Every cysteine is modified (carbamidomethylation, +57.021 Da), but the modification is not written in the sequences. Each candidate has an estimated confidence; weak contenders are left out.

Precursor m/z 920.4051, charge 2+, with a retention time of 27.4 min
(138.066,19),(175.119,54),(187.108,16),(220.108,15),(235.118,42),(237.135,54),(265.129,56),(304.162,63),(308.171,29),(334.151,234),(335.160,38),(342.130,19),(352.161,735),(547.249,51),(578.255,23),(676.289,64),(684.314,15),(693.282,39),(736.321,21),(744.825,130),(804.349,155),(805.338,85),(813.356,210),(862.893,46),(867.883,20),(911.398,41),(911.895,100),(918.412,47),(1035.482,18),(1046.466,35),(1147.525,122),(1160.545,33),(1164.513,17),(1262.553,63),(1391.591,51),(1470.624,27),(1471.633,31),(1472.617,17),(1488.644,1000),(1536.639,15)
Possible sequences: {"DVHPEDTQLEENEER": "99%"}
PTMs: none
Molecular formula: C74H114N22O33
Theoretical neutral mass: 1838.7919 Da
Error: +2.1 ppm
Explained intensity: 94%
Cleavages seen: 13 of 14
Taxon: Homo sapiens
Peaks accounted for: 1488.644 y12, 352.161 b3, 334.151 b3-H2O, 813.356 y13++, 804.349 y13-H2O++, 744.825 y12++, 1147.525 y9, 911.895 p-NH3++, 805.338 y6, 676.289 y5, 304.162 y2, 1262.553 y10, 237.135 VH internal, 175.119 y1, 1391.591 y11, 547.249 y4, 918.412 y7, 862.893 y14++, 235.118 HP internal, 911.398 p-H2O++, 693.282 b6, 1046.466 y8, 1471.633 y12-NH3, 1470.624 y12-H2O, 578.255 b5, 736.321 y12-NH3++, 342.130 PED internal, 1035.482 b9, 1164.513 b10, 187.108 a2, 1536.639 b13, 684.314 PEDTQL internal

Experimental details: Organism: Homo sapiens. Conditions of this sample: material: peripheral blood mononuclear cell nuclear extract; treatment: none (nuclear proteome); extract: nuclear extract, FASP digest; method: label-free, SAX fractionation; fraction: SAX pH 3. Fragmentation | HCD.